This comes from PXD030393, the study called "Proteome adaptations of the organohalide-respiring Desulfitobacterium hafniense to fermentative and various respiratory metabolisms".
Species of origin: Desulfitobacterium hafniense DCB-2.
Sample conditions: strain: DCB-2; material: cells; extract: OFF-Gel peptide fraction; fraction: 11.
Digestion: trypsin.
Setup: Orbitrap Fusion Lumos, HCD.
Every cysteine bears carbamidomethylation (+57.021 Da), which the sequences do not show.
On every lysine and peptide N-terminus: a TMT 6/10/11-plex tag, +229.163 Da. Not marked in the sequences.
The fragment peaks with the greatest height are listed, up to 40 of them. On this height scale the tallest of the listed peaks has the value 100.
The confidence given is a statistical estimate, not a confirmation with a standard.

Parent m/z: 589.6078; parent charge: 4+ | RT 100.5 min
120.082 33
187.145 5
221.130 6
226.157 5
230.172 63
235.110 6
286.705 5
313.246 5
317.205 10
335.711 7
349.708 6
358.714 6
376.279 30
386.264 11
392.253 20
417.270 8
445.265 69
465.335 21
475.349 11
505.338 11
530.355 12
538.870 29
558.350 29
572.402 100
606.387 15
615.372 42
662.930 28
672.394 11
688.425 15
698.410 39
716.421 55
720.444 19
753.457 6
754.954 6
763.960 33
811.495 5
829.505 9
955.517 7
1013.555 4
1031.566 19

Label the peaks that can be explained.
y1 = 376.279 | y2 = 475.349 | y3 = 572.402 | y3++ = 286.705 | y4++ = 465.335 | y5++ = 538.870 | y7++ = 662.930 | y8++ = 720.444 | y9++ = 763.960 | b1 = 317.205 | b2 = 445.265 | b3 = 558.350 | b4 = 615.372 | b5 = 716.421 | b6 = 829.505 | b8 = 1031.566 | y9-H2O++ = 754.954 | b5-H2O = 698.410 | b6-H2O = 811.495 | b8-H2O = 1013.555 | a2 = 417.270 | a3 = 530.355 | a5 = 688.425 | int FK = 505.338 | int TFK = 606.387 | int FTFK = 753.457 | immonium F = 120.082 | intact tag = 230.172

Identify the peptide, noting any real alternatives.
SQIGTLSDFTFKPVK
Confidence in the match: very strong

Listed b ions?
b1, b2, b3, b4, b5, b6 and b8.